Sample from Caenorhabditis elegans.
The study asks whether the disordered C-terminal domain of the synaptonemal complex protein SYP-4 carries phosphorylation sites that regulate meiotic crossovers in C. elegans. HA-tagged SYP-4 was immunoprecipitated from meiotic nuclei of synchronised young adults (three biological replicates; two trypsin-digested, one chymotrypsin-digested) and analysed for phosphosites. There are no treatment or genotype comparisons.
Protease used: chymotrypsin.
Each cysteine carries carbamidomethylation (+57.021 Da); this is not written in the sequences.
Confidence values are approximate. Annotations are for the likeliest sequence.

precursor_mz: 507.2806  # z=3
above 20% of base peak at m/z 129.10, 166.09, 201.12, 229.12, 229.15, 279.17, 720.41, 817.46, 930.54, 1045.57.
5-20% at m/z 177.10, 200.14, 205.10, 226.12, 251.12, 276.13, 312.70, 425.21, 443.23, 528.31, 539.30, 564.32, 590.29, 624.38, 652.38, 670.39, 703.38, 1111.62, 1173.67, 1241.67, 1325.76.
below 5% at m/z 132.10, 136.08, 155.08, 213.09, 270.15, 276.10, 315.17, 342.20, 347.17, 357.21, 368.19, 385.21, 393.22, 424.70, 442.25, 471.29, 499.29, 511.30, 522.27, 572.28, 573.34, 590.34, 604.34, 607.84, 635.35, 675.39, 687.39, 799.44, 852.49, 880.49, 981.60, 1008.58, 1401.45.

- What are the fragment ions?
  y7 817.46 | y6 720.41 | internal DL 229.12 | internal DL-CO 201.12 | y8 930.54 | y2 279.17 | y9 1045.57 | y1 166.09 | b2 205.10 | b3 276.13 | b6 590.29 | internal AK 200.14 | y4 564.32 | b7 703.38 | internal PGVREL 652.38 | a2 177.10 | y10 1173.67 | internal PGVRE 539.30 | b12 1241.67 | b6-H2O 572.28 | b4 347.17 | internal KDL 357.21 | internal PG 155.08 | a7 675.39 | y7-H2O 799.44 | internal AKD 315.17

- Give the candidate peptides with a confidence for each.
  FGAAKDLPGVRELF, probability 99%

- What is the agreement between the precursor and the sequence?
  The calculated m/z comes out at 507.2804, for an error of +0.3 ppm.

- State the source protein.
  Protein isy-1 (isy-1, Q20716), residues 124 to 137.